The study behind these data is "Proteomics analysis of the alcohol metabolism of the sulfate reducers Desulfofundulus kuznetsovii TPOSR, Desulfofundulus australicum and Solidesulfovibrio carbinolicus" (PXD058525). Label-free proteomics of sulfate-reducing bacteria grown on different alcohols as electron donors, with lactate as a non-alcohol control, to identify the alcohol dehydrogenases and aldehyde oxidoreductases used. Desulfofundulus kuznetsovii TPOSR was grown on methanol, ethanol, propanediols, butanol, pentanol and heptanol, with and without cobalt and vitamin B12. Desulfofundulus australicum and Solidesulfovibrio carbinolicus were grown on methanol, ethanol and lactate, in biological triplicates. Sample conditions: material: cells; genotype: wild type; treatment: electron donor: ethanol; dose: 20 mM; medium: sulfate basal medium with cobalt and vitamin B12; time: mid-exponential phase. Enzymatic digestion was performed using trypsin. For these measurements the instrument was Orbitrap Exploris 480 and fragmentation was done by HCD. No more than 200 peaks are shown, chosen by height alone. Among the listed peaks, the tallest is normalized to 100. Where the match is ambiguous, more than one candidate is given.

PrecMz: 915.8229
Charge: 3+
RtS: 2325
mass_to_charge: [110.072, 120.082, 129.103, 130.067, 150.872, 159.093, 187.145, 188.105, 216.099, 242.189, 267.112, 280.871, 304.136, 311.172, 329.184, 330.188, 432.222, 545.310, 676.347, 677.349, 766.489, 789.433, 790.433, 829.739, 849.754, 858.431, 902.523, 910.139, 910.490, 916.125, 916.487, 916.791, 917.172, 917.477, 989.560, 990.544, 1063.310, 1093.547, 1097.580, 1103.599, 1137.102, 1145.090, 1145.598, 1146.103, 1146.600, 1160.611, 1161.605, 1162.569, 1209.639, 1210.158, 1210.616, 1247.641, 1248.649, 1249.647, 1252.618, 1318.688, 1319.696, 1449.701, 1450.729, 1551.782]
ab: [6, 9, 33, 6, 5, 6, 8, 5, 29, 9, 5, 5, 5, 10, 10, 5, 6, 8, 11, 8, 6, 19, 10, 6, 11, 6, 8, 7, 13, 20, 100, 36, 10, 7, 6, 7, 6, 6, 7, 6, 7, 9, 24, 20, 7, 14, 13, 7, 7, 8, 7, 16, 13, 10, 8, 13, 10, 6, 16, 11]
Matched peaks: 216.099 b2, 789.433 y7, 1247.641 y12, 1160.611 y11, 1248.649 y12 13C, 1318.688 y13, 1161.605 y11 13C, 676.347 y6, 1319.696 y13 13C, 790.433 y7 13C, 329.184 b3, 311.172 b3-18, 1249.647 y12 13C2, 1145.090 y21^2+, 242.189 internal IK, 902.523 y8, 545.310 y5, 677.349 y6 13C, 910.139 precursor-17^3+, 1449.701 y14, 432.222 y4, 989.560 y9, 1103.599 y10, 159.093 imm. W, 766.489 b7, 304.136 internal TMA, 188.105 a2, 330.188 b3 13C
Call: NTIKPLVDKWTMASGNSILMLAEGR
Conf.: almost certain, 99%
Chemical formula: C120H201N33O36S2; Theoretical neutral mass: 2744.4353 Da; Explained intensity: 39%; Backbone bonds with an ion: 15 of 24; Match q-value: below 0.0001; Source protein: Adenosylhomocysteinase (ahcY, A0A4P6HHK5); Residues: 363-387